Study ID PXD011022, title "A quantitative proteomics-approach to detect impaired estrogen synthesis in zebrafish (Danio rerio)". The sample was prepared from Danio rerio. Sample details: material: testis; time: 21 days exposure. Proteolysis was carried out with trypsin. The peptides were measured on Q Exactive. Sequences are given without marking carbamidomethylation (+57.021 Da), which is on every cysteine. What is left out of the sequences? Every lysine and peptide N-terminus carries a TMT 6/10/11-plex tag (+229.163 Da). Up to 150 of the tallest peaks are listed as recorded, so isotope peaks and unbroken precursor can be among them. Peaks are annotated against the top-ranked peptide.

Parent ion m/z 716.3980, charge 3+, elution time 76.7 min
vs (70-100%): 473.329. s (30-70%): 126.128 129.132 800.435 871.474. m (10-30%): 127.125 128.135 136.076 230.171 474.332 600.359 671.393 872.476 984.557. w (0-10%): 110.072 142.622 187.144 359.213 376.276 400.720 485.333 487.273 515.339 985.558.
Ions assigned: 126.128 reporter, 127.125 reporter, 128.135 reporter, 129.132 reporter, 136.076 imm(Y), 230.171 cleaved tag, 359.213 b1+, 376.276 y1+, 473.329 y2+, 474.332 y2+ M+1, 487.273 b2+, 600.359 b3+, 671.393 b4+, 800.435 b5+, 871.474 b6+, 872.476 b6+ M+1, 984.557 b7+, 985.558 b7+ M+1
Likeliest peptide: EQIAEALTLTYPDPK
Assignment confidence: 0.99
Not ruled out: none in contention
Elemental formula: C92[13C]8H161N19[15N]2O30 | Calculated monoisotopic mass: 2146.1927 Da | Error: -9.6 ppm | Cleavages seen: 9 of 14 | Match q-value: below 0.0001 | Measured neutral mass: 2146.172 Da